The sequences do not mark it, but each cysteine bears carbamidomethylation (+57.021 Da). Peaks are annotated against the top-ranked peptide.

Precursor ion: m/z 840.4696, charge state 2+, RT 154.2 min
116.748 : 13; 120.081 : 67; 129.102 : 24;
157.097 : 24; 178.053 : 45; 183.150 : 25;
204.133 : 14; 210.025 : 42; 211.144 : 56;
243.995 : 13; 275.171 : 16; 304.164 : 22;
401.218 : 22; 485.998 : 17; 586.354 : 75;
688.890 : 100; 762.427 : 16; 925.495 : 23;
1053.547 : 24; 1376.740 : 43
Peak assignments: 688.890 [y13^2], 586.354 [y6], 120.081 [F immonium], 211.144 [internal-PL], 183.150 [internal-PL-CO], 129.102 [a1], 1053.547 [y10], 157.097 [b1], 925.495 [y9], 304.164 [b2], 401.218 [b3], 275.171 [y3], 762.427 [y14^2], 204.133 [y2]
First choice: [+43.0058]-LFPLIQAMHPTLAGK - 85%; alternatively something else - 15%
Mods: carbamylation on the N-terminus | Theoretical neutral mass: 1678.9229 Da | Bonds covered: 8 of 14 | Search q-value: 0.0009

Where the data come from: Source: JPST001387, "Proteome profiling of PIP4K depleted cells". The sample material stems from Homo sapiens. Sample details: strain: U2OS; material: cells. Cleavage enzyme: trypsin. MS instrument: Q Exactive.